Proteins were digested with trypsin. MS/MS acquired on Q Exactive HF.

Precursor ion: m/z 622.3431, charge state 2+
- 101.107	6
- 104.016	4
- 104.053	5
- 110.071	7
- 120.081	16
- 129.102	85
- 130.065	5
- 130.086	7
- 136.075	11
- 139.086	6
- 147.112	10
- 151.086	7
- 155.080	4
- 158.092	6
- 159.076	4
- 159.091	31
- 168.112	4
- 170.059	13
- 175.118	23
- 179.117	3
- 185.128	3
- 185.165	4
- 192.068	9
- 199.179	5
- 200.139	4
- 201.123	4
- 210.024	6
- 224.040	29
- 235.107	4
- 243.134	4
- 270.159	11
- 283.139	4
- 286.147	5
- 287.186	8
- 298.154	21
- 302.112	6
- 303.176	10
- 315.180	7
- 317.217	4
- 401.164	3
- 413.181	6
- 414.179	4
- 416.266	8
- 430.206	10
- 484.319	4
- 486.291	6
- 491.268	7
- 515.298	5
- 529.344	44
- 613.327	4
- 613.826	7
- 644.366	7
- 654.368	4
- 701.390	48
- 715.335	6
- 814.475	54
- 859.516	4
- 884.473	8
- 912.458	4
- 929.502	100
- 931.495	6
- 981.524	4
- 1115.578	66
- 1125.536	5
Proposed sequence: KWDLGDILGAR (99%)
Mods: none
Molecular formula: C56H90N16O16
Share of listed intensity explained: 57%
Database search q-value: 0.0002
Ion assignments: {"929.502": "y9", "1115.578": "y10", "814.475": "y8", "701.390": "y7", "529.344": "y5", "159.091": "imm. W", "175.118": "y1", "298.154": "b2-NH3", "430.206": "b3", "303.176": "y3", "287.186": "a2", "644.366": "y6", "315.180": "b2", "613.826": "precursor-NH3 2+", "302.112": "int(WD)", "413.181": "b3-NH3", "101.107": "a1", "715.335": "b6", "158.092": "y1-NH3", "286.147": "y3-NH3", "401.164": "int(DLGD)"}